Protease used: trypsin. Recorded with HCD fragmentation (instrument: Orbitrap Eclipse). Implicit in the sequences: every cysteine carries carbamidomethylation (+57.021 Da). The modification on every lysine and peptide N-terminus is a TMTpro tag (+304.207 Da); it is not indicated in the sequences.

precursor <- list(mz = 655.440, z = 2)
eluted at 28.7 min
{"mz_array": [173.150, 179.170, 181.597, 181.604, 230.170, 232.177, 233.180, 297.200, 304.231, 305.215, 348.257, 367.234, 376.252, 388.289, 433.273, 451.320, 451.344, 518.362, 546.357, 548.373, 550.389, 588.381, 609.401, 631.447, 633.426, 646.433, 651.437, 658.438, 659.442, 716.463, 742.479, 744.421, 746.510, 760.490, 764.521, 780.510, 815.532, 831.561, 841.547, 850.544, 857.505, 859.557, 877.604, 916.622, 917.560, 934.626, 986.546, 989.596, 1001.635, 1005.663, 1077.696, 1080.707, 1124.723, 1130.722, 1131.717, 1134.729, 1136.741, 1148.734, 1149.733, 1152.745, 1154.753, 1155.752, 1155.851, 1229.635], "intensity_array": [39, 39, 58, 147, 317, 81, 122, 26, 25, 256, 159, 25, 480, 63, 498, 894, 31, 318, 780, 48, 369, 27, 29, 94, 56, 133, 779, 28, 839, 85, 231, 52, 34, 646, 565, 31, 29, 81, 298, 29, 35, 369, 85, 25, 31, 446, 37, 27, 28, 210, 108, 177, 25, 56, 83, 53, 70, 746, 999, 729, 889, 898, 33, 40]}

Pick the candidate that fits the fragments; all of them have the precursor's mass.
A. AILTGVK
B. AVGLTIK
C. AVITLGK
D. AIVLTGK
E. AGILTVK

Option: E; peptide: AGILTVK. Matching the b and y ions to the spectrum gives 6 for A, 4 for B, 4 for C, 5 for D and 12 for E.

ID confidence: 98%
Fragment annotation: 451.320 y1, 659.442 b4, 546.357 b3, 651.437 y3, 760.490 b5, 764.521 y4, 433.273 b2, 376.252 b1, 934.626 y6, 859.557 b6, 550.389 y2, 518.362 a3, 841.547 b6-H2O, 305.215 cleaved tag, 742.479 b5-H2O, 348.257 a1, 646.433 p-H2O 2+, 631.447 a4, 877.604 y5, 831.561 a6, 633.426 y3-H2O, 746.510 y4-H2O, 916.622 y6-H2O